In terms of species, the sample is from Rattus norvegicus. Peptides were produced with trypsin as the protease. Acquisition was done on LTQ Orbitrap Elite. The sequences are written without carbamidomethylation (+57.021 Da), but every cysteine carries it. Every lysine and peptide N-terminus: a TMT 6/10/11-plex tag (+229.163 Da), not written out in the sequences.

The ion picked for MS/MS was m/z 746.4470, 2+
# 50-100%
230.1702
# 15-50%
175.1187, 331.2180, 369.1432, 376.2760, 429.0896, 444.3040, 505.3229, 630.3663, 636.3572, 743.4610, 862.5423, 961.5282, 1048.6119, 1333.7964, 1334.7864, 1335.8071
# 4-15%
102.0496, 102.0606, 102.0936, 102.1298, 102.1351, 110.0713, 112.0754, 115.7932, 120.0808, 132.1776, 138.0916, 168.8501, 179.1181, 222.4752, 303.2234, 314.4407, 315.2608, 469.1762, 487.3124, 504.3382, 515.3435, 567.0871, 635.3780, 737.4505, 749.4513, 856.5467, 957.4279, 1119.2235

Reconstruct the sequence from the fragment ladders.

Precursor m/z = 746.4470, charge = 2+, neutral mass = 1490.879 Da.

Take water plus a proton (19.018) as the start and read the y series from the C-terminus:
y1 376.2760: +357.2582 = K(+229.16)
y2 505.3229: +129.0469 = E
y3 636.3572: +131.0343 = M
y4 749.4513: +113.0941 = L/I
y5 862.5423: +113.0910 = L/I
y 1048.6119: +186.0696 = a mass that would fit W, or A + D, or E + G
From the final y ion to the full peptide (MH+): 443.27 = a mass that would fit D + V, or L/I + T, after taking off the terminal +229.16

b series | from N-terminus | start H+ (1.007):
b1 331.2180: +330.2107 = T with the terminal +229.16
b2 444.3040: +113.0860 = L/I
b3 515.3435: +71.0395 = A
b4 630.3663: +115.0228 = D
b5 743.4610: +113.0947 = L/I
b6 856.5467: +113.0857 = L/I
Last b -> MH+ - H2O (whole peptide): 617.33 = residues left unassigned

The match is TLADIIMEK (calculated mass 1490.878 Da). The ladders do not distinguish L from I.

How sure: 99%
Peak assignments:
ion	m/z
cleaved tag	230.1702
b4	630.3663
y1	376.2760
b1	331.2180
y3	636.3572
b5	743.4610
y7	1048.6119
y2	505.3229
b2	444.3040
y5	862.5423
p-H2O^2+	737.4505
y4	749.4513
y2-H2O	487.3124
a1	303.2234
b3	515.3435
b6	856.5467